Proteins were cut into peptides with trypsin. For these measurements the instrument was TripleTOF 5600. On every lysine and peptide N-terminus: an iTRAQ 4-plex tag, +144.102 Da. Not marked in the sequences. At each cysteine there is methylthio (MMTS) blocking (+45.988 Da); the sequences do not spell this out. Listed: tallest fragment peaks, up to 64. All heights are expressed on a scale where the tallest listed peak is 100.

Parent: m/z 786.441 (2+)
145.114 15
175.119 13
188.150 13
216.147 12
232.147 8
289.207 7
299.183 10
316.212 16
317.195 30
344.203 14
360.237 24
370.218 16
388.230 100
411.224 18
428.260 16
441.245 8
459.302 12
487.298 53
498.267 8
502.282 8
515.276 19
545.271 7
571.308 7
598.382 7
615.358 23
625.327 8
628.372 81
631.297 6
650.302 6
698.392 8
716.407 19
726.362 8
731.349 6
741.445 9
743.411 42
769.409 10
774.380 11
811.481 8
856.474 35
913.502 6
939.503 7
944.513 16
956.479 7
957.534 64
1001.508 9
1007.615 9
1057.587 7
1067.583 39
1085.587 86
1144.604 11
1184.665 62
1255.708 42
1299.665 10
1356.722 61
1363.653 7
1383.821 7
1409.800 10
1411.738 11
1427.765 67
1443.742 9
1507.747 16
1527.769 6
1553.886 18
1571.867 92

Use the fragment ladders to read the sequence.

At charge 2+, a precursor m/z of 786.441 gives a neutral mass of 1570.867 Da.

y ladder as read from the C-terminus, with water plus a proton (19.018) as the base:
y1 175.119: +156.101 = R
y? 428.260: +253.141 = perhaps P + R (order unknown)
y? 628.372: +200.112 = perhaps L/I + S, or T + V (order unknown)
y? 743.411: +115.039 = D
y? 957.534: +214.123 = perhaps L/I + T (order unknown)
y? 1085.587: +128.053 = Q
y? 1184.665: +99.078 = V
y? 1255.708: +71.043 = A
Final y -> MH+: 316.17 = perhaps D + G, after taking off the terminal +144.10 (order unknown)

b-ion series, N-terminus onward, starting at 1.007 (a proton):
b1 216.147: +215.140 = A with the terminal +144.10
b2 317.195: +101.048 = T
b3 388.230: +71.035 = A
b4 487.298: +99.068 = V
b5 615.358: +128.060 = Q
b6 716.407: +101.049 = T
b8 944.513: +228.106 = perhaps D + L/I, or E + V, or M + P (order unknown)
b9 1057.587: +113.074 = L/I

Given the precursor mass, the b ion at 716.407 and the y ion at 743.411 break bonds that are 113.06 apart: L/I
Given the precursor mass, the b ion at 1057.587 and the y ion at 428.260 break bonds that are 87.04 apart: S

Reading, N- to C-terminus: ATAVQTLDLS[253.141]R (unresolved stretches are given as masses). Mass does not tell L from I, so L stands for either.

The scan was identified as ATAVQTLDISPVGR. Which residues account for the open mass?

The gap of 253.141 is PVG, calculated 253.143.
The whole peptide comes to 1570.880 Da, against 1570.867 measured.

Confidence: almost certain, 99%
Annotation: y1 at 175.119; a1 at 188.150; b1 at 216.147; b2-H2O at 299.183; b2 at 317.195; a3 at 360.237; b3-H2O at 370.218; b3 at 388.230; y4 at 428.260; a4 at 459.302; b4 at 487.298; y5-NH3 at 498.267; b5 at 615.358; y6 at 628.372; b6-H2O at 698.392; b6 at 716.407; y7 at 743.411; b7-H2O at 811.481; y8 at 856.474; b8 at 944.513; y9 at 957.534; b9 at 1057.587; y10-H2O at 1067.583; y10 at 1085.587; y11 at 1184.665; y12 at 1255.708; y13 at 1356.722